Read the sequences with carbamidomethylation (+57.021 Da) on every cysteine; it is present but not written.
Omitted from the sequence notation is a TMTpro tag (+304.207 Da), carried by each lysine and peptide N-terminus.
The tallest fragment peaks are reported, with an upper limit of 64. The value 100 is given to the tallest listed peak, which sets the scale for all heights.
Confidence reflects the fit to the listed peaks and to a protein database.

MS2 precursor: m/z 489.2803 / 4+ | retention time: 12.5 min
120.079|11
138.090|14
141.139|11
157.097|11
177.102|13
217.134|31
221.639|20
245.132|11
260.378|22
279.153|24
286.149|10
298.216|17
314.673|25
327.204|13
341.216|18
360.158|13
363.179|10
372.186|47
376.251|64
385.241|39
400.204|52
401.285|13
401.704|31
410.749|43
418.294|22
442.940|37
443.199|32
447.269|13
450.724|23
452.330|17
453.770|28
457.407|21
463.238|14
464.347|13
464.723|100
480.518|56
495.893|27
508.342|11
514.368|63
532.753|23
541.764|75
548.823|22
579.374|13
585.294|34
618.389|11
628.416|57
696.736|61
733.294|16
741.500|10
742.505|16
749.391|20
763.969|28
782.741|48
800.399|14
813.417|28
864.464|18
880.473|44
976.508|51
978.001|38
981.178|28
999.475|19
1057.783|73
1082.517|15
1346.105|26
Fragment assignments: y3 +LLR (401.285) | y4 +L (514.368) | y5 +N (628.416) | y6 +L (741.500) | b1++ +H (221.639) | b2++ +D (279.153) | b3++ +A (314.673) | b4++ +D (372.186) | b5 +G (800.399) | b6++ +Q (464.723) | b7 +A (999.475) | b4-H2O++ (363.179) | b8-H2O (1082.517) | b8-H2O++ (541.764) | LLN internal (341.216)
Best hit: HDADGQATLLNLLLR 99%
Modified residues: only the fixed ones; Calculated monoisotopic mass: 1953.0968 Da; Precursor mass error: -2.4 ppm; Explained intensity: 28%; Bonds covered: 11 of 14; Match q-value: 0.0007; Protein match: 26S proteasome non-ATPase regulatory subunit 3 (PSMD3, O43242); Position in protein: 242-256; Measured neutral mass: 1953.092 Da; Stretches of unproven order: T8-L9, L13-R15

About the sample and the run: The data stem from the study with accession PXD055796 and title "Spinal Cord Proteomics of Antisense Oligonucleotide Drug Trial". The analysed material came from Homo sapiens. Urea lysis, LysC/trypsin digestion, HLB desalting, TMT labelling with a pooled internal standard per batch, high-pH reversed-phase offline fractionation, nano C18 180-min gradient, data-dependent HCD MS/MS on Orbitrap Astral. Conditions of this sample: run type: fraction series; material: spinal cord tissue; extract: high-pH reversed-phase peptide fraction; fraction: 06. Enzyme: trypsin. The measurements used Orbitrap Astral as the mass spectrometer and HCD for fragmentation.